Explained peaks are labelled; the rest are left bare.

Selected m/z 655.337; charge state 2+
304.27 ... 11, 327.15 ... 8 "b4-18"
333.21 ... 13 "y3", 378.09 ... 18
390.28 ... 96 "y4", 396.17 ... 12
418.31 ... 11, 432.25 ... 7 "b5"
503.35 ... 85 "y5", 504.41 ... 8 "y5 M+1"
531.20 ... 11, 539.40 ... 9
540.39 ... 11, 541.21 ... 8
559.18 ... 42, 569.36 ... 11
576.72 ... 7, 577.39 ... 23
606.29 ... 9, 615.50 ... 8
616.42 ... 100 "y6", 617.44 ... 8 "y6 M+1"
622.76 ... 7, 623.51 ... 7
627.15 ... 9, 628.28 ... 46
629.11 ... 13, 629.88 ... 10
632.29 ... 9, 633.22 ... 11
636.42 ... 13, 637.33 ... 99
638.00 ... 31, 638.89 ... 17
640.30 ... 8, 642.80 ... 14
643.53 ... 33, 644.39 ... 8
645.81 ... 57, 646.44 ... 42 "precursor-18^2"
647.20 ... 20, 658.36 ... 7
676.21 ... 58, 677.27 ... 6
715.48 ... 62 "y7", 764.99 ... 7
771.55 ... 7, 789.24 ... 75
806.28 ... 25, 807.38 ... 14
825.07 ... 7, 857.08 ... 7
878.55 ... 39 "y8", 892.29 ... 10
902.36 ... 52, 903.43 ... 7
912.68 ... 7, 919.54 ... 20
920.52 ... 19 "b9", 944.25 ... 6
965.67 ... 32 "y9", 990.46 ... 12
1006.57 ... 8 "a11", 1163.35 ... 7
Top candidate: EGGTSYVIIGGEK, secure, 99%
Share of listed intensity explained: 36%
Cleavages seen: 7 of 12
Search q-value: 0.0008
Precursor neutral mass: 1308.659 Da
Residues whose order the peaks leave open: E1-T4, G11-K13

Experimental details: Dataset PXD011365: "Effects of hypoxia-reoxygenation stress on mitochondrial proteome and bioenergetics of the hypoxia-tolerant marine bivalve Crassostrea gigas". Sample: Magallana gigas. Sample details: material: gill mitochondria. Proteins were digested with trypsin. Fragmentation used: CID. Low-resolution MS/MS; allow 0.5 m/z on fragment masses.